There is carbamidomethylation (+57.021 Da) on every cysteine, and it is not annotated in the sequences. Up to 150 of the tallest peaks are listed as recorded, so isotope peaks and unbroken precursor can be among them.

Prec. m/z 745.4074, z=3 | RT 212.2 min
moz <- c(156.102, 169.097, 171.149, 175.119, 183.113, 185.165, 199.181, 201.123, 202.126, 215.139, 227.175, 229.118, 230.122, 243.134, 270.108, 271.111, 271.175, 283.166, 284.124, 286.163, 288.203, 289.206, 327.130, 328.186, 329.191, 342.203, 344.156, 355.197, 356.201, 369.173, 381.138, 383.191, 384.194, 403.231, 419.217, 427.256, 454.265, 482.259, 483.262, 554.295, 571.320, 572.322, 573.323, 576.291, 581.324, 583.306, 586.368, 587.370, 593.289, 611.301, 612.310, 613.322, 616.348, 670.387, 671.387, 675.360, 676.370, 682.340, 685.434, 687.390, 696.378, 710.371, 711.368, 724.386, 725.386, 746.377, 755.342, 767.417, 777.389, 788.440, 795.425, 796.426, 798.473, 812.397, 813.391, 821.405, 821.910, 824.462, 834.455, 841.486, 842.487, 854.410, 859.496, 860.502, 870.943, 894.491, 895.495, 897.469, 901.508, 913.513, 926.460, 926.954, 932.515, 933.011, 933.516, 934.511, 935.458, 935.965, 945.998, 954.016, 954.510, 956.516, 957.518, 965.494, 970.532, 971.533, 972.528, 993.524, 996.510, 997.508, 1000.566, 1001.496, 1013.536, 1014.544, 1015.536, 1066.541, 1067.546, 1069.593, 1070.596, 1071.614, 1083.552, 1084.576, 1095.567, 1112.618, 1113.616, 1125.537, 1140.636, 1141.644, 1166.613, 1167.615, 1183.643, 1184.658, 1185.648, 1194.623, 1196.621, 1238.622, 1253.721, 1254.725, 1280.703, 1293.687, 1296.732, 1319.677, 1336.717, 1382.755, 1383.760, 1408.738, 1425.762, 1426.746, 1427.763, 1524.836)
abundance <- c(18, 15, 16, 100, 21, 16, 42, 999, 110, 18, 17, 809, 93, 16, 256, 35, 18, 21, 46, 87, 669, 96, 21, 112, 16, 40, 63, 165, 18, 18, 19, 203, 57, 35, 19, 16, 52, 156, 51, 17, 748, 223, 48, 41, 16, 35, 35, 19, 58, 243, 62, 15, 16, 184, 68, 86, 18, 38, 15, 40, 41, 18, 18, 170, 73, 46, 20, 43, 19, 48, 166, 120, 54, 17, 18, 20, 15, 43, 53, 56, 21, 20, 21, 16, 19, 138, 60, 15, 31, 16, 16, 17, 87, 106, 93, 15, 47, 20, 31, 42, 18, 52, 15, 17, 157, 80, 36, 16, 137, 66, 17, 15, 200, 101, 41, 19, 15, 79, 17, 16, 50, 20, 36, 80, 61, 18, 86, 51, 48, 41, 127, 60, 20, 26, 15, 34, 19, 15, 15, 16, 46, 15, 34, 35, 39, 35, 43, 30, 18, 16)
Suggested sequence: DIVPGDIVEIAVGDK(+43.01)VPADIR
Confidence in the match: very strong, 99%
Alternatives: -
PTMs: carbamylation on K15
Molecular formula: C98H164N26O33
Bond coverage: 15 of 20
Source protein: Sarcoplasmic/endoplasmic reticulum calcium ATPase 2 (ATP2A2, P16615)
Protein positions: 144-164
Ion assignments:
mz,ion
169.097,internal-PA
175.119,y1
201.123,a2
202.126,a2 13C
215.139,internal-EI-CO
229.118,b2
230.122,b2 13C
243.134,internal-EI
270.108,internal-PGD
271.111,internal-PGD 13C
271.175,y2-NH3
284.124,internal-PAD
286.163,y5 2+
288.203,y2
289.206,y2 13C
328.186,b3
329.191,b3 13C
342.203,internal-IVE
344.156,internal-GDK(+43.01)
383.191,internal-PGDI
384.194,internal-PGDI 13C
403.231,y3
454.265,a5
482.259,b5
483.262,b5 13C
554.295,y5-NH3
571.320,y5
572.322,y5 13C
573.323,y5 13C2
611.301,internal-PGDIVE
670.387,y6
671.387,y6 13C
710.371,b7
824.462,y7-NH3
841.486,y7
842.487,y7 13C
954.016,y18 2+
954.510,y18 2+ 13C
956.516,y8
957.518,y8 13C
965.494,b19-NH3 2+
996.510,y9-NH3
997.508,y9-NH3 13C
1013.536,y9
1014.544,y9 13C
1166.613,y11-NH3
1167.615,y11-NH3 13C
1183.643,y11
1296.732,y12
1408.738,y13-NH3
1425.762,y13
1524.836,y14

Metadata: Species: Homo sapiens. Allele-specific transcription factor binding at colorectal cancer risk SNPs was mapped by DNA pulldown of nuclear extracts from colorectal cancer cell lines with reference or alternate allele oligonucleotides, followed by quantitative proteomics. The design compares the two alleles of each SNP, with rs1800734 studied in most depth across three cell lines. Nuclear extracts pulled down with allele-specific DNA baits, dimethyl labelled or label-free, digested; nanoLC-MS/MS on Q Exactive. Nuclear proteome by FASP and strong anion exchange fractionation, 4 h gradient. Conditions of this sample: strain: LoVo. The enzyme used for digestion was trypsin. Fragmentation type: HCD.